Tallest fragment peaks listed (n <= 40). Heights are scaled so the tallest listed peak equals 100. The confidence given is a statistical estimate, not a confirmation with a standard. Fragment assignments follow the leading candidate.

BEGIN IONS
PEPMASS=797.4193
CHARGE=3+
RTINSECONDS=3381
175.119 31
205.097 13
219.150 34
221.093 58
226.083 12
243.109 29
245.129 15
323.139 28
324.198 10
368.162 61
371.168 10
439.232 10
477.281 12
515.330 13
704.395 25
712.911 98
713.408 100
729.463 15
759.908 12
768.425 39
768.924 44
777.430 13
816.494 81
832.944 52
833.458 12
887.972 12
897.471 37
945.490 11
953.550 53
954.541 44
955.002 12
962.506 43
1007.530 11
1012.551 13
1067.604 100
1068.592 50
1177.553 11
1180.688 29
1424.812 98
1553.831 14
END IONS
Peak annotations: [(175.119, "y1 +R"), (515.330, "y4 +NIL"), (729.463, "y6 +TI"), (816.494, "y7 +S"), (953.550, "y8 +H"), (477.281, "y8^2+"), (1067.604, "y9 +N"), (1180.688, "y10 +I"), (1424.812, "y12 +PF"), (712.911, "y12^2+"), (1553.831, "y13 +E"), (777.430, "y13^2+"), (962.506, "y16^2+ +NQQ"), (221.093, "b2 +YG"), (368.162, "b3 +F"), (704.395, "y12-NH3^2+"), (768.425, "y13-H2O^2+"), (768.924, "y13-NH3^2+"), (832.944, "y14-NH3^2+"), (205.097, "GF internal"), (243.109, "NQ internal"), (245.129, "PF internal"), (371.168, "NQQ internal"), (439.232, "HSTI internal"), (713.408, "y12^2+ iso1")]
Possible sequences:
1. YGFVNQQEPFINHSTINILR 99%
PTMs: none
Formula: C109H164N30O31
Error: +7.6 ppm
Intensity explained: 77%
Cleavages seen: 12 of 19
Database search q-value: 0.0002
Protein match: Vacuolin-B (vacB, Q54WZ2)
Residues: 183-202
Measured neutral mass: 2389.236 Da

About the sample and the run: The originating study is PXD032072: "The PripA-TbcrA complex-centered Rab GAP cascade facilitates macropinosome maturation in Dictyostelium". Sample organism: Dictyostelium discoideum. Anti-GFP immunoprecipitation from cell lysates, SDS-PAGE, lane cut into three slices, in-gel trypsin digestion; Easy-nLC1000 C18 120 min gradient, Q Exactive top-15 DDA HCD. The protein sample was treated with trypsin for digestion. The peptide ions were fragmented by HCD; the mass spectrometer was Q Exactive.